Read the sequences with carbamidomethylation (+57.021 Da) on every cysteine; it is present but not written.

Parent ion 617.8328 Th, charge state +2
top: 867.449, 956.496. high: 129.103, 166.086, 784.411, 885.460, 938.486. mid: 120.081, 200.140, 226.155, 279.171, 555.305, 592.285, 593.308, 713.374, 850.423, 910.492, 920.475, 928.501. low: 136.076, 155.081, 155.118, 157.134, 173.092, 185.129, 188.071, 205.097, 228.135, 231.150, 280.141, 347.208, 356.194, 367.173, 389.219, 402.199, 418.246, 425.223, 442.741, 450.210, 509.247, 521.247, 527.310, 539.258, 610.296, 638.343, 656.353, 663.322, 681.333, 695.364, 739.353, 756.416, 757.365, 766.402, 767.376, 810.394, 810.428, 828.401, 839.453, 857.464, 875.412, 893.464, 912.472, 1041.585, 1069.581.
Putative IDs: {"KFAAHTGATAIF": 0.99}
Formula: C58H87N15O15; Calculated mass: 1233.6506 Da; Bonds covered: 9 of 11; From protein: Small ribosomal subunit protein uS2 (rps-0, P46769); Neutral mass: 1233.651 Da
Assignments: imm. F = 120.081 | internal AT-H2O = 155.081 | internal AI-CO = 157.134 | y1+ = 166.086 | internal AT = 173.092 | internal AI = 185.129 | y2+ = 279.171 | internal AAH = 280.141 | b3+ = 347.208 | internal AHTG = 367.173 | b4+ = 418.246 | a5+ = 527.310 | b5+ = 555.305 | b6-H2O+ = 638.343 | b6+ = 656.353 | b7-H2O+ = 695.364 | b7+ = 713.374 | a8+ = 756.416 | b8-H2O+ = 766.402 | b8+ = 784.411 | a9+ = 857.464 | b9-H2O+ = 867.449 | b9+ = 885.460 | a10+ = 928.501 | b10-H2O+ = 938.486 | b10+ = 956.496 | a11+ = 1041.585 | b11+ = 1069.581

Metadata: In terms of species, the sample is from Caenorhabditis elegans. Sample details: strain: syp-4::ha(ie29); gfp::cosa-1(meIs8); genotype: HA-tagged SYP-4, GFP-tagged COSA-1; material: meiotic nuclei from germline; time: young adult (48 hours after L1); medium: peptone-enriched nematode growth medium with E. coli OP50; treatment: bait: anti-HA antibody (SYP-4::HA); extract: anti-HA immunoprecipitation, in-gel digestion. Digest: chymotrypsin.